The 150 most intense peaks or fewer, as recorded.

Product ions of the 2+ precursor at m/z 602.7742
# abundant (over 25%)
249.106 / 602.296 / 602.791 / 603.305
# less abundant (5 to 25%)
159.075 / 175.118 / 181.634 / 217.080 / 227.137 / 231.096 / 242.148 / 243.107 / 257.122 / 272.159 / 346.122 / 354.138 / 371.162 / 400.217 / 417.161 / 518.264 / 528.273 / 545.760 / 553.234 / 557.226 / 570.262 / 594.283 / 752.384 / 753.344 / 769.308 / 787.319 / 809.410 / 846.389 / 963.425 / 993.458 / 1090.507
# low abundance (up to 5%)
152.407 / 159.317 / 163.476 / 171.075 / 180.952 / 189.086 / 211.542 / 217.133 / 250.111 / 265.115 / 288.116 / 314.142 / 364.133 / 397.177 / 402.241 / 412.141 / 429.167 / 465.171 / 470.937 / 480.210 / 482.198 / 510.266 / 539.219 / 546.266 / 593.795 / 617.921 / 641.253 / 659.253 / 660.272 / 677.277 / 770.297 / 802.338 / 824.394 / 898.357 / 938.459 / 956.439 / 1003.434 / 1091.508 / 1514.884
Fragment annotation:
249.106,y2
364.133,y3
159.075,b2
272.159,b3
400.217,b4
528.273,b5
956.439,b9
231.096,y2-H2O
346.122,y3-H2O
417.161,y4-H2O
659.253,y6-H2O
787.319,y7-H2O
510.266,b5-H2O
753.344,b7-NH3
288.116,ADT internal
314.142,NQA internal
371.162,QQN internal
429.167,NQAD internal
250.111,y2+i
Potential peptides:
* SALQQNQADTE (very strong, 99%)
PTMs: none | Formula: C47H77N15O22 | Explained intensity: 25% | Backbone bonds with an ion: 6 of 10 | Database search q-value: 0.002 | Protein match: Ypt/Rab-type GTPase YPT7 (YPT7, P32939) | Location: 175-185 | Order taken from the database: S1-A2, N6-A8, T10-E11

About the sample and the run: Derived from Saccharomyces cerevisiae. Sample conditions: strain: BY4741; material: isolated vacuoles; genotype: wild type; time: stationary phase. The protein sample was treated with trypsin for digestion. Peptides were fragmented with HCD and the spectra were recorded on Orbitrap Eclipse.